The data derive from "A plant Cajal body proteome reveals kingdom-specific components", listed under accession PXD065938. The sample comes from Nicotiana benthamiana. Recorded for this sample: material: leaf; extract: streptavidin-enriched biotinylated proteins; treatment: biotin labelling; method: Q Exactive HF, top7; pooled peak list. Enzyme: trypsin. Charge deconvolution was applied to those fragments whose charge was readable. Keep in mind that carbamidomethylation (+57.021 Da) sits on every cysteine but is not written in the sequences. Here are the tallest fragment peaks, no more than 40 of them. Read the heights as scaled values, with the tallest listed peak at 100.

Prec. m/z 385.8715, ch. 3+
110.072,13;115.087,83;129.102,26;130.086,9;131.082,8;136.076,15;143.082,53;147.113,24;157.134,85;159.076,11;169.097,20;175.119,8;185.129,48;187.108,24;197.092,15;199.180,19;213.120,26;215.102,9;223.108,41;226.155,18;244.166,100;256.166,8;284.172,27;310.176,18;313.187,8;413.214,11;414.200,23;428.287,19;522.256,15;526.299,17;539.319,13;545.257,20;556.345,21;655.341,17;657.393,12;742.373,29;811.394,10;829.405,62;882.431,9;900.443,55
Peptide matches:
1) AALASSEIEHK [0.99]
Modified residues: none
Theoretical neutral mass: 1154.5932 Da
Error: -0.4 ppm
Intensity explained: 58%
Bonds covered: 9 of 10
Observed mass: 1154.593 Da
Interpreted peaks:
immonium H 110.072
a2 115.087
y1-H2O 129.102
y1-NH3 130.086
internal AS-CO 131.082
b2 143.082
y1 147.113
internal AL-CO 157.134
internal AS 159.076
internal AL 185.129
b3 256.166
y2 284.172
y3 413.214
y4 526.299
y5 655.341
y6 742.373
y7-H2O 811.394
y7 829.405
y8-H2O 882.431
y8 900.443